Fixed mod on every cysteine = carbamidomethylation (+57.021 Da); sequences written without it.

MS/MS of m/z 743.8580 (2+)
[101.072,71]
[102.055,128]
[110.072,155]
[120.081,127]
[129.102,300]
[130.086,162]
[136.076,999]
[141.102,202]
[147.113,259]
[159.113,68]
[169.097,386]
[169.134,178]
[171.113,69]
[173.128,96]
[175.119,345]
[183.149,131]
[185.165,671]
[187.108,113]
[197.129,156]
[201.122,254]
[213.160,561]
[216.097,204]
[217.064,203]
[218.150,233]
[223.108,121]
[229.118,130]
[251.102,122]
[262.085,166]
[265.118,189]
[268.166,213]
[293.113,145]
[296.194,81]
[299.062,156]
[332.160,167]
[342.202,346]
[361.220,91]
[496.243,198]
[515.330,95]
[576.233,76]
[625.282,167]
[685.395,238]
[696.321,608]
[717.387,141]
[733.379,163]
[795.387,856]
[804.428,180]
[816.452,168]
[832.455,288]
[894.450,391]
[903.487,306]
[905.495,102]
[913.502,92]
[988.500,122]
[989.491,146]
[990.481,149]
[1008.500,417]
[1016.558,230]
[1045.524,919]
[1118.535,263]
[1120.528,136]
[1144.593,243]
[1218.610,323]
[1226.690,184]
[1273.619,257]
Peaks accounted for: 136.08: immonium Y; 795.39: y7; 696.32: y6; 1008.50: y9; 894.45: y8; 169.10: b2-H2O; 129.10: y1-H2O; 147.11: y1; 201.12: y2-NH3; 218.15: y2; 496.24: y4; 332.16: b3-H2O; 625.28: y5; 130.09: y1-NH3; 990.48: y9-H2O; 102.06: immonium E; 187.11: b2; 576.23: b5-NH3; 159.11: a2
Interpretation: VSYENVVAEYDAK
ID confidence: confident
Formula: C66H99N15O24; Backbone bonds with an ion: 9 of 12; Order not shown by the fragments: V1-S2, Y3-E4, Y10-D11

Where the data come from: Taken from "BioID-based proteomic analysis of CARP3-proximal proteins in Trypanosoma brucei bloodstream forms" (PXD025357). Species: Trypanosoma brucei. Sample conditions: material: cells; time: bloodstream form. Enzymatic digestion was performed using trypsin. MS instrument: Q Exactive. Charge deconvolution was applied to those fragments whose charge was readable.